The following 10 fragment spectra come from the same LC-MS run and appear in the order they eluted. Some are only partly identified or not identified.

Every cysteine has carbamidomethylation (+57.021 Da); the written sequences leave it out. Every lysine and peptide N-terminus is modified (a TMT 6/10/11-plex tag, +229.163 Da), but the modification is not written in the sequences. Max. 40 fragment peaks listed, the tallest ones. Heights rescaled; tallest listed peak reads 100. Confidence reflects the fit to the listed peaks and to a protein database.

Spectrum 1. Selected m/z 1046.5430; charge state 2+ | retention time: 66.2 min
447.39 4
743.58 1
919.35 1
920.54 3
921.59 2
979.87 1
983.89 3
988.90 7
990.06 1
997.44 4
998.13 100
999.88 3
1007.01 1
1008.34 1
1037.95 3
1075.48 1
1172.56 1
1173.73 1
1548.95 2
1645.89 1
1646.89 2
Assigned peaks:
- y2, 447.39
- b3-H3PO4, 743.58
- y7, 920.54
- y7 isotope, 921.59
- b6, 1172.56
- b11, 1645.89
Interpretation: SKS(+79.97)ESDASSLDAK
Confidence in the match: 0.45
Also possible: S(+79.97)KSESDASSLDAK (0.25); SKSES(+79.97)DASSLDAK (0.20)
These differ only in where the modification sits.
Protein's organism: Mus musculus

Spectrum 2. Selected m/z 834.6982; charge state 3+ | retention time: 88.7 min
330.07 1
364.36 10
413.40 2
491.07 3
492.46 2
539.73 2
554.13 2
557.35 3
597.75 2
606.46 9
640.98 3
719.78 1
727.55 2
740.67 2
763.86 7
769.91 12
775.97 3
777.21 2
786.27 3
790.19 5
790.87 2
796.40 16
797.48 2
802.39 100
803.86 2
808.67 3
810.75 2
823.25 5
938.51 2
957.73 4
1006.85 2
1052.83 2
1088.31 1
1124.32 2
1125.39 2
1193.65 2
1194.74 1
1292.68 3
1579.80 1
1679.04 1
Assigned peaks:
- b3-H3PO4 2+, 364.36
- y5, 491.07
- y11 2+ or y6, 606.46
- b8-H3PO4 2+, 640.98
- b3-H3PO4, 727.55
- y15-H3PO4 2+, 790.19
- prec-H3PO4 3+, 802.39
- b13-H3PO4 2+, 957.73
- b13 2+, 1006.85
- y10, 1124.32
- y10 isotope, 1125.39
- b7-H3PO4, 1193.65
- b7-H3PO4 isotope, 1194.74
Interpretation: AKS(+79.97)PS(+79.97)SDSWTCADASTGR
Confidence in the match: 0.40
Also possible: AKS(+79.97)PSS(+79.97)DSWTCADASTGR (0.40); AKS(+79.97)PSSDS(+79.97)WTCADASTGR (0.20)
These differ only in where the modification sits.
Protein's organism: Mus musculus

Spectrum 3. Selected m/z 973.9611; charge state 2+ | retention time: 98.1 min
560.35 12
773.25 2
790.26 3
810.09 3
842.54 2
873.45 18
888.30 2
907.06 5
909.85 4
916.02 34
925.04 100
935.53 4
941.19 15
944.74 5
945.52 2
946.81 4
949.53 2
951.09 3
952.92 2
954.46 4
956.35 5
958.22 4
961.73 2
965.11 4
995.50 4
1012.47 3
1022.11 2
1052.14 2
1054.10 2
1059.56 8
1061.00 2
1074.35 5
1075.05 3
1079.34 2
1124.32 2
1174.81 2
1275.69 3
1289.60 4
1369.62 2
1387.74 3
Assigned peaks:
- y3, 560.35
- b6-H3PO4, 790.26
- y6, 873.45
- b6, 888.30
- prec-H3PO4 2+, 925.04
- prec-H2O 2+, 965.11
- y7, 1059.56
- b7, 1074.35
- y9, 1275.69
- b10-H3PO4, 1289.60
- b10-H2O, 1369.62
Interpretation: TSSS(+79.97)SEWPSEPSK
Confidence in the match: 0.25
Also possible: TS(+79.97)SSSEWPSEPSK (0.25); TSS(+79.97)SSEWPSEPSK (0.20); T(+79.97)SSSSEWPSEPSK (0.10)
These differ only in where the modification sits.
Protein's organism: Mus musculus

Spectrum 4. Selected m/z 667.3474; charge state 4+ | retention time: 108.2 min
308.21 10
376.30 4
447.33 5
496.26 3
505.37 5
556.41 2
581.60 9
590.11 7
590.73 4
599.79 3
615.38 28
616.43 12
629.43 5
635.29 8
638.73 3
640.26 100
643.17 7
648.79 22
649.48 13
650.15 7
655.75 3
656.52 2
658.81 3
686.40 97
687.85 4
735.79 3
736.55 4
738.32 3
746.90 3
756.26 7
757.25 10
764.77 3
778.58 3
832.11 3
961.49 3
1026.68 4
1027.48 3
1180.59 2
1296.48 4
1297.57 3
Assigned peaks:
- y4 2+, 308.21
- y1, 376.30
- y2, 447.33
- y4, 615.38
- y4 isotope, 616.43
- b11-H3PO4 2+ or b10 2+, 648.79
- b4, 650.15
- b10, 1296.48
- b10 isotope, 1297.57
Interpretation: AT(+79.97)PATEESTVPATQSSALPAAK
Confidence in the match: 0.70
Also possible: ATPATEES(+79.97)TVPATQSSALPAAK (0.10); ATPAT(+79.97)EESTVPATQSSALPAAK (0.10)
These differ only in where the modification sits.
Protein's organism: Mus musculus

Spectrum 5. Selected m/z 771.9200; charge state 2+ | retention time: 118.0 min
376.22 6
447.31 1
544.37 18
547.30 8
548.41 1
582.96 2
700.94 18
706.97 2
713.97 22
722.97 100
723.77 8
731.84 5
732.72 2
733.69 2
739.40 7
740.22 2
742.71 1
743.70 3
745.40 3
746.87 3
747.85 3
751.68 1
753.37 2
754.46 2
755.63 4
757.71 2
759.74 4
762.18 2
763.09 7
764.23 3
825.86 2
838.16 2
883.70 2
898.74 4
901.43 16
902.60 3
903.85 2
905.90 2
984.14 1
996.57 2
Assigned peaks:
- y1, 376.22
- y3, 544.37
- b3, 547.30
- b3 isotope, 548.41
- prec-H3PO4 2+, 722.97
- prec-H2O 2+, 763.09
- b7-H3PO4, 901.43
- b7-H3PO4 isotope, 902.60
- y7, 996.57
Interpretation: IGFPSTS(+79.97)PAK
Confidence in the match: 0.75
Also possible: IGFPS(+79.97)TSPAK (0.15); IGFPST(+79.97)SPAK (0.10)
These differ only in where the modification sits.
Protein's organism: Mus musculus

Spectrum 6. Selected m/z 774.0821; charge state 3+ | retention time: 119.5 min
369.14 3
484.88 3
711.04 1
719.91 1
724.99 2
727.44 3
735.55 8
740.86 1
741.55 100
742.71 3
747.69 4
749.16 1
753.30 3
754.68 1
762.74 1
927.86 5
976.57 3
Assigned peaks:
- y3, 369.14
- y6 2+, 484.88
- y10 2+, 727.44
- prec-H3PO4 3+, 741.55
- b13-H3PO4 2+, 927.86
Interpretation: LNATAS(+79.97)LEQDKIEPPR
Confidence in the match: 0.40
Also possible: LNAT(+79.97)ASLEQDKIEPPR (0.20)
These differ only in where the modification sits.

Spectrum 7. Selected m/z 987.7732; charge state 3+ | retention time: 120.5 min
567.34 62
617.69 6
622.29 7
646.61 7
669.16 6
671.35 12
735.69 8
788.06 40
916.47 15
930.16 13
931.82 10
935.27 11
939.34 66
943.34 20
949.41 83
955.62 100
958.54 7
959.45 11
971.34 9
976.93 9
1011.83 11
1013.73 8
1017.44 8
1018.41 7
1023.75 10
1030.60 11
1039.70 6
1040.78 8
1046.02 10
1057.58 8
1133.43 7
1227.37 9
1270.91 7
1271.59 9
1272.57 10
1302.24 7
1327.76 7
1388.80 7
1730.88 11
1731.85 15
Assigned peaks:
- y10 2+, 567.34
- y6, 671.35
- b13 2+, 788.06
- y8, 939.34
- b17 2+, 1011.83
- b18-H3PO4 2+, 1013.73
- y10, 1133.43
- b22 2+, 1302.24
- b15-H3PO4, 1730.88
Interpretation: QAEDTISNASSQLSS(+79.97)PPTS(+79.97)PQSSPR
Confidence in the match: 0.25
Also possible: QAEDTISNASSQLSS(+79.97)PPTSPQSS(+79.97)PR (0.05)
These differ only in where the modification sits.

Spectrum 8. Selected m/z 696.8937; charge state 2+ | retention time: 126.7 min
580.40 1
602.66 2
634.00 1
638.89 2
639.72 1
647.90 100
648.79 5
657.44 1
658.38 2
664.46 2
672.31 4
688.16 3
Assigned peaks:
- prec-H3PO4 2+, 647.90
- a3, 672.31
- prec-H2O 2+, 688.16
Interpretation: RFS(+79.97)LFGK
Confidence in the match: 0.85
Also possible: none
Precursor mass error: -0.3 ppm; Share of listed intensity explained: 86%; Order taken from the database: R1-K7

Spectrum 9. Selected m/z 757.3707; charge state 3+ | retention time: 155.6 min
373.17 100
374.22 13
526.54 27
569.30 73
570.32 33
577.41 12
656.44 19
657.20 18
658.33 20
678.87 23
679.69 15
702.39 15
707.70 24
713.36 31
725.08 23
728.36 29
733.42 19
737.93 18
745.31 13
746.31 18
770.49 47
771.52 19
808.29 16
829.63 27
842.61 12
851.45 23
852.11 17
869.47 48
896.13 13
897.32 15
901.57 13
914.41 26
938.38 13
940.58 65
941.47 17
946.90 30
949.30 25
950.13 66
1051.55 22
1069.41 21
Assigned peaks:
- y3, 373.17
- y3 isotope, 374.22
- y5, 569.30
- y5 isotope, 570.32
- y6, 656.44
- b10 2+, 678.87
- y7, 713.36
- prec-H3PO4 3+, 725.08
- y8 or b13-H2O 2+, 770.49
- b14 2+, 808.29
- b5, 869.47
- y10, 914.41
- b6-H2O, 938.38
- b17-H2O 2+, 940.58
- b17 2+ or b18-H3PO4 2+, 949.30
- b7-H2O, 1051.55
- b7, 1069.41
Interpretation: S(+79.97)MEVLSITDAGSGGSPVPTR
Confidence in the match: 0.80
Also possible: SMEVLS(+79.97)ITDAGSGGSPVPTR (0.10); SMEVLSIT(+79.97)DAGSGGSPVPTR (0.05)
These differ only in where the modification sits.
Protein's organism: Mus musculus

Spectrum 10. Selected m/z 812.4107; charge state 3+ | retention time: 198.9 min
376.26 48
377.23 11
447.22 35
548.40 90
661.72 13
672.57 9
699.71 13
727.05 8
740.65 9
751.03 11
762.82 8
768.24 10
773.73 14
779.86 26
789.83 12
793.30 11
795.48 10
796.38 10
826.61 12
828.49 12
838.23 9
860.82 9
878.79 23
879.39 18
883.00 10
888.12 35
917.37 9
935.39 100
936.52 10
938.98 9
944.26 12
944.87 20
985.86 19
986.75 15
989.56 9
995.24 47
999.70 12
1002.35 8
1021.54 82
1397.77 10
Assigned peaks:
- y1, 376.26
- y1 isotope, 377.23
- y2, 447.22
- y3, 548.40
- b4, 672.57
- b10 2+, 699.71
- prec-H3PO4 3+, 779.86
- y12-H3PO4 2+, 789.83
- b6-H3PO4 or b12-H2O 2+, 828.49
- b13 2+, 888.12
- b14-H2O 2+, 935.39
- b14 2+, 944.87
- b15 2+, 995.24
- b16-H2O 2+ or y7-NH3, 1021.54
- b10, 1397.77
Interpretation: LISESS(+79.97)PMNEFETLTAK
Confidence in the match: 0.80
Also possible: LISES(+79.97)SPMNEFETLTAK (0.10)
These differ only in where the modification sits.
Protein's organism: Mus musculus

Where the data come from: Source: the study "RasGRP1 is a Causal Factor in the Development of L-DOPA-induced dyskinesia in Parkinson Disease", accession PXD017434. The sample under study is from Mus musculus. The study asks how striatal RasGRP1 contributes to L-DOPA-induced dyskinesia in a 6-hydroxydopamine lesioned mouse model of Parkinson disease. Striatum from wild type and RasGRP1 knockout mice treated with L-DOPA was analysed by TMT-labelled phosphoproteomics, with both genotypes multiplexed in each plex. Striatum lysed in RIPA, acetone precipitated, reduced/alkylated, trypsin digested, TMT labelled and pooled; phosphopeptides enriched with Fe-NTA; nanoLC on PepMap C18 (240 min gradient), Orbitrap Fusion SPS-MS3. Experimental condition: material: striatum; treatment: L-DOPA; extract: phosphopeptide enrichment (Fe-NTA). Digest: trypsin. Instrument: Orbitrap Fusion (fragmentation by CID). Fragments were measured at unit resolution, so match them within 0.5 m/z.